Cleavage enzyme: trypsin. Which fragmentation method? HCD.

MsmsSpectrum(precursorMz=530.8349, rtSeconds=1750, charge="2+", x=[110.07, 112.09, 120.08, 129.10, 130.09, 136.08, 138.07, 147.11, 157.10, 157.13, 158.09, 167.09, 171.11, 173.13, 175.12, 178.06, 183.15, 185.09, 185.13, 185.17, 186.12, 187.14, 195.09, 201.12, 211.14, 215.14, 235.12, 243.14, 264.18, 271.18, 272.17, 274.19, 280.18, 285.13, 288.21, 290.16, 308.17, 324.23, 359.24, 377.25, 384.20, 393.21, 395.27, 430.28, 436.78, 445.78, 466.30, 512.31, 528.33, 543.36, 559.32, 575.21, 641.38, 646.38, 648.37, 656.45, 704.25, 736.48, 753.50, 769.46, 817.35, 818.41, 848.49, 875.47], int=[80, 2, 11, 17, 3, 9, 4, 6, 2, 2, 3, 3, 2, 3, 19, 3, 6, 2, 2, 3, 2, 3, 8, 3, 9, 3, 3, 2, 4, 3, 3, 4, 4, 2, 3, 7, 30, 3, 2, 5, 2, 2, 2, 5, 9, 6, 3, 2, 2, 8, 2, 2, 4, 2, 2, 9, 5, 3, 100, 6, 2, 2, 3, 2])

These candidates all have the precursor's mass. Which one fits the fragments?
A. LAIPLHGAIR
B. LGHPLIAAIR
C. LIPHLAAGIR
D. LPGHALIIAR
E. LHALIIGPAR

Option: B; peptide: LGHPLIAAIR. b and y ion matches: 5 for A, 11 for B, 3 for C, 4 for D and 1 for E.

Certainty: very high
Annotated peaks:
175.12	y1
288.21	y2
359.24	y3
430.28	y4
543.36	y5
656.45	y6
753.50	y7
377.25	y7²⁺
445.78	y8²⁺
171.11	b2
308.17	b3
158.09	y1-NH3
271.18	y2-NH3
290.16	b3-H2O
280.18	a3
157.13	int IA-CO
167.09	int GH-CO
183.15	int PL-CO
185.13	int IA
195.09	int GH
211.14	int PL
235.12	int HP
324.23	int PLI
395.27	int PLIA
466.30	int PLIAA
110.07	immonium H
112.09	immonium R-NH3